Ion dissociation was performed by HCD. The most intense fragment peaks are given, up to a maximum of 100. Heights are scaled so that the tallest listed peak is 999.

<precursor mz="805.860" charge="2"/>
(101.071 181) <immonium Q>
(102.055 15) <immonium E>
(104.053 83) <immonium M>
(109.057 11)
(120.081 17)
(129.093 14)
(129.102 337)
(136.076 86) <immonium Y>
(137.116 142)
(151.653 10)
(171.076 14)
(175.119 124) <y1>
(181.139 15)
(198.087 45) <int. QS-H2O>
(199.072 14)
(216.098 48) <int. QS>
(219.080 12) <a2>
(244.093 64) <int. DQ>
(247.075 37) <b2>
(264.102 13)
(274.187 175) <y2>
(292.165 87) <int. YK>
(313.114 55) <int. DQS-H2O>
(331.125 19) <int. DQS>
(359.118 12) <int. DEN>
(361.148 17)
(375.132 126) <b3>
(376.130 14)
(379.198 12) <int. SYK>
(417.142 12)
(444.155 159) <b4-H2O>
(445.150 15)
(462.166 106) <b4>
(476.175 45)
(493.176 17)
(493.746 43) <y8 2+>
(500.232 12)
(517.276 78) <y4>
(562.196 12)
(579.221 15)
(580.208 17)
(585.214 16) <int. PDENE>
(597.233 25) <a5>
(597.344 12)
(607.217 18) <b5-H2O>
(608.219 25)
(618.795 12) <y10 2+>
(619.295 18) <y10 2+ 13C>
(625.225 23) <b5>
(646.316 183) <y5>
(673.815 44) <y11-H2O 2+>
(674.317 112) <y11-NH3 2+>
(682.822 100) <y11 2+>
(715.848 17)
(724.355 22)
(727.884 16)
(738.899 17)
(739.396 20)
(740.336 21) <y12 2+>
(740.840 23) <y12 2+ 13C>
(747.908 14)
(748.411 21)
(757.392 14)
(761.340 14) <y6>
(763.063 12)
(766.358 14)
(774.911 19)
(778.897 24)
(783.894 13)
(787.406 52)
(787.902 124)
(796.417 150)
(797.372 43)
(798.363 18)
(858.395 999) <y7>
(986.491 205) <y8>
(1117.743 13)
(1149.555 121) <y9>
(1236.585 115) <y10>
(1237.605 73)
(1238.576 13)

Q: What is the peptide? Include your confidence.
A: MDQSYKPDENEVR (99%)

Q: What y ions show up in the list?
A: y1, y2, y4, y5, y6, y7, y8, y9, y10, y11 and y12.

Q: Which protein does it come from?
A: Bifunctional purine biosynthesis protein ATIC (ATIC, P31939), residues 367 to 379.

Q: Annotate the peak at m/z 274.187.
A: Ion: y2. m/z: 274.187. Corresponds to the last 2 residues (VR), charge 1+.

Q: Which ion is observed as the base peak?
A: m/z 858.395 corresponds to y7, i.e. the last 7 residues (PDENEVR), charge 1+.